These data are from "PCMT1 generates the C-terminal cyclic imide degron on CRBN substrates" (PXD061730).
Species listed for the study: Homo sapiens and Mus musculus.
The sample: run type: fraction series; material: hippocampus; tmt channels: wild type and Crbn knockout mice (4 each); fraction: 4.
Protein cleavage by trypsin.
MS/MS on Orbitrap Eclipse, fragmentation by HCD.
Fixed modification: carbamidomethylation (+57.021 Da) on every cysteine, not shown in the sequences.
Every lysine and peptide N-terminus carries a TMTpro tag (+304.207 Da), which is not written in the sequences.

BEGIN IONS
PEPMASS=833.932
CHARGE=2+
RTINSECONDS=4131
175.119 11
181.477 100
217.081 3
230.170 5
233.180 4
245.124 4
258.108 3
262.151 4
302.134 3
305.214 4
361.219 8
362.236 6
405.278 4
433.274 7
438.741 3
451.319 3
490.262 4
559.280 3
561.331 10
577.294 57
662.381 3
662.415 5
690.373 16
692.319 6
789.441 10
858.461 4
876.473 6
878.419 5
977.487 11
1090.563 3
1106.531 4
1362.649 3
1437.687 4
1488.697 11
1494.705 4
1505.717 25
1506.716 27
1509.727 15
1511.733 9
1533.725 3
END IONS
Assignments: y1 +R 175.12, y2 +S 262.15, y3 +V 361.22, y4 +E 490.26, y5 +S 577.29, y6 +D 692.32, y8 +SV 878.42, y9 +V 977.49, y10 +E 1106.53, b1 +G 362.24, b2 +A 433.27, b3 +Q 561.33, b4 +E 690.37, b5 +V 789.44, b6 +S 876.47, b8 +VD 1090.56, y2-NH3 245.12, y5-H2O 559.28, b6-H2O 858.46, a2 405.28, a4 662.38, int(SE) 217.08, int(QE) 258.11, int(SVD) 302.13, cleaved tag 305.21
Peptide candidates: {"GAQEVSVDSEVSR": "confident, 99%"}
Monoisotopic mass: 1665.8494 Da
Intensity explained: 47%
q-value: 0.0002
Taxon: Mus musculus
Precursor neutral mass: 1665.849 Da
Residues the ladder does not order: none